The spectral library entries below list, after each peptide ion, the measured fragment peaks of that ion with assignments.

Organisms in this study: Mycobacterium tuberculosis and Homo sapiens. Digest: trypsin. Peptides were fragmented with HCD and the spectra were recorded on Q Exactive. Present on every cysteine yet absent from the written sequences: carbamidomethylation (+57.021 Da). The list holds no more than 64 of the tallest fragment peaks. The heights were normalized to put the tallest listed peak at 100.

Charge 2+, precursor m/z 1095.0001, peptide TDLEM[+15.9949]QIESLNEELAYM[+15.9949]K
101.0706 13 "Imm-Q"
120.0806 60
125.7030 30
125.7216 13
126.0545 15
129.1018 57 "y1-H2O"
133.0432 15
136.0757 59 "Imm-Y"
147.1125 34 "y1"
165.0681 17
175.1184 44
200.1389 14
201.1225 30 "internal SL"
211.1434 16
212.1023 14
213.0863 15
217.0811 50 "b2"
217.1335 15
235.1062 17 "internal AY"
242.1490 14 "internal QI"
243.1335 38 "internal LE"
244.1637 14
259.0730 31
276.1004 74 "internal M[+15.9949]Q"
294.1475 98 "y2"
312.1549 17 "b3-H2O"
330.1655 43 "b3"
387.1321 51
389.1844 30 "internal M[+15.9949]QI"
390.1685 16 "internal LEM[+15.9949]"
393.2126 13 "y3-CH4SO"
441.1967 41 "b4-H2O"
457.2111 100 "y3"
459.2069 59 "b4"
464.2470 40 "y4-CH4SO"
502.8163 28
518.2277 14 "internal LEM[+15.9949]Q"
528.2480 88 "y4"
588.2367 13 "b5-H2O"
606.2418 19 "b5"
623.2663 16
641.3312 60 "y5"
670.3016 32 "b6-CH4SO"
710.3353 14
716.2845 19 "b6-H2O"
734.2953 45 "b6"
770.3751 34 "y6"
783.3776 35 "y13-H2O++"
847.3807 48 "b7"
949.4521 46
1013.4467 50 "y8"
1126.5234 39 "y9"
1149.5643 36
1213.5591 55 "y10"
1278.6342 60
1279.6135 37
1342.6212 82 "y11"
1343.6067 46
1391.6840 17
1455.6782 37 "y12"
1456.7000 13
1583.7321 17 "y13"
1584.7610 15
2195.0386 13
Confidence in the match: 0.99